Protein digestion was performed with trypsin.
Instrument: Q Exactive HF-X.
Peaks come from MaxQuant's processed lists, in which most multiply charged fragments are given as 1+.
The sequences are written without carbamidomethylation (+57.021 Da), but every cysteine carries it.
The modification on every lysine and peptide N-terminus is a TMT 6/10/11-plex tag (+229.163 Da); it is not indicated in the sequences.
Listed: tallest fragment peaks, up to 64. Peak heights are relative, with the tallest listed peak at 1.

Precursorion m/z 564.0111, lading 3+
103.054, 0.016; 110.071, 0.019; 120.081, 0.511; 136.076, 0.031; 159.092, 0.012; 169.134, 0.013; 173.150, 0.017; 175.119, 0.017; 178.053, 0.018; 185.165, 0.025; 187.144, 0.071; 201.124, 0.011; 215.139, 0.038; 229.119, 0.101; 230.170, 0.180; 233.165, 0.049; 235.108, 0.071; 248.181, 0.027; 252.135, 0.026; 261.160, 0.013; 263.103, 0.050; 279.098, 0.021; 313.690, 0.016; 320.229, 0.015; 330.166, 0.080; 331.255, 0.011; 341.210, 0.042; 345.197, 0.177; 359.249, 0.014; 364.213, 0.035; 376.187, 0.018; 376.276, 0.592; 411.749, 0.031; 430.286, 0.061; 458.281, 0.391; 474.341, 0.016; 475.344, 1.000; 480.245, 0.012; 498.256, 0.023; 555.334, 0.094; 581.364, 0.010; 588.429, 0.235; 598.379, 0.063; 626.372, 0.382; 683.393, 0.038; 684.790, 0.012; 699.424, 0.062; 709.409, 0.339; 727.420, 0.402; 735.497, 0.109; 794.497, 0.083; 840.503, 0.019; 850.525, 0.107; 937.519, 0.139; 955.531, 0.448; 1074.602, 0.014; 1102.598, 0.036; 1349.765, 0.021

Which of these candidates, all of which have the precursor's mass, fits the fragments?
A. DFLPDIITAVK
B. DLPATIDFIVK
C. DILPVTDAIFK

The answer is B.

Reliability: 0.99
Interpreted peaks:
y1: 376.276
y2: 475.344
y3: 588.429
y4: 735.497
y5: 850.525
b1: 345.197
b2: 458.281
b3: 555.334
b4: 626.372
b5: 727.420
b6: 840.503
b7: 955.531
b8: 1102.598
y1-NH3: 359.249
b5-H2O: 709.409
b7-H2O: 937.519
a2: 430.286
a4: 598.379
a5: 699.424
a8: 1074.602
int(TI-CO): 187.144
int(ID-CO): 201.124
int(TI): 215.139
int(ID): 229.119
int(FI-CO): 233.165
int(DF-CO): 235.108
int(FI): 261.160
int(DF): 263.103
int(TID): 330.166
int(IDF): 376.187
int(PATID): 498.256
immonium F: 120.081
intact tag: 230.170